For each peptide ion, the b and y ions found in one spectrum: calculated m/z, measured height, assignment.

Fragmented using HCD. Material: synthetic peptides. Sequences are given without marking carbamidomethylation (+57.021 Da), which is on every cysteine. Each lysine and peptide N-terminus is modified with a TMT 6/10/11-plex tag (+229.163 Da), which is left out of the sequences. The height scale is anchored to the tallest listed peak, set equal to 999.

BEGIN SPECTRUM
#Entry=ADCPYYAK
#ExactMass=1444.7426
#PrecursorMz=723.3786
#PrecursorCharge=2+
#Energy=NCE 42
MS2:
- 301.207 / 270 b1
- 376.276 / 400 y1
- 416.234 / 999 b2
- 447.313 / 350 y2
- 576.265 / 360 b3
- 610.376 / 240 y3
- 673.318 / 110 b4
- 773.440 / 70 y4
- 836.381 / 190 b5
- 870.492 / 210 y5
- 999.444 / 110 b6
- 1030.523 / 80 y6
- 1070.481 / 40 b7
- 1145.550 / 20 y7
END SPECTRUM

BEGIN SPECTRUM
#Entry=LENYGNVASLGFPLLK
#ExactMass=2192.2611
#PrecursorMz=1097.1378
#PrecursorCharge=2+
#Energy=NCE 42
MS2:
- 343.254 / 579 b1
- 376.276 / 999 y1
- 472.297 / 669 b2
- 489.360 / 539 y2
- 586.340 / 639 b3
- 602.444 / 100 y3
- 699.497 / 979 y4
- 749.403 / 270 b4
- 806.425 / 280 b5
- 846.565 / 110 y5
- 920.468 / 779 b6
- 1016.671 / 40 y7
- 1019.536 / 290 b7
- 1090.573 / 190 b8
- 1103.703 / 50 y8
- 1174.740 / 40 y9
- 1177.605 / 120 b9
- 1290.689 / 30 b10
- 1347.711 / 90 b11
- 1494.779 / 30 b12
END SPECTRUM

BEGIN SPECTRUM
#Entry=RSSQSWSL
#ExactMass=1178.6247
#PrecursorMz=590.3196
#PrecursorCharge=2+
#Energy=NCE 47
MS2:
- 132.102 / 999 y1
- 219.134 / 689 y2
- 344.701 / 579 b4^2
- 386.271 / 470 b1
- 388.217 / 579 b5^2
- 473.303 / 90 b2
- 481.256 / 120 b6^2
- 524.772 / 50 b7^2
- 560.335 / 929 b3
- 620.304 / 30 y5
- 688.394 / 430 b4
- 775.426 / 380 b5
END SPECTRUM